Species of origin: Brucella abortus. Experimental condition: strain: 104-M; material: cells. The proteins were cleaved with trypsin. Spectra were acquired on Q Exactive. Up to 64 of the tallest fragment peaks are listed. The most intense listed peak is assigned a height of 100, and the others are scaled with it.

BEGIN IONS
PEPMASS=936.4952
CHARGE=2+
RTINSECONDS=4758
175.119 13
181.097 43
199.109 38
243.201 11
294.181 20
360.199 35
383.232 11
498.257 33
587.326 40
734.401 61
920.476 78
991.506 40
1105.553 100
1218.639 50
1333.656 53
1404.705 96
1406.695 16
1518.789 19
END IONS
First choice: GVPTIADLNAWFGAVANR (prob. 0.99)
Modifications: none | Calculated mass: 1870.9690 Da | Intensity explained: 91% | Backbone bonds with an ion: 10 of 17 | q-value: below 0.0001 | Source protein: Phage-related protein (BruAb1_1862, Q57B10) | Position in protein: 319-336 | Observed mass: 1870.976 Da | Residues the ladder does not order: G1-I5, G13-V15, A16-N17
Assignments: 175.119 [y1], 181.097 [int. PT-H2O], 199.109 [int. PT], 360.199 [y3], 383.232 [int. PTIA], 498.257 [int. PTIAD], 587.326 [y6], 734.401 [y7], 920.476 [y8], 991.506 [y9], 1105.553 [y10], 1218.639 [y11], 1333.656 [y12], 1404.705 [y13]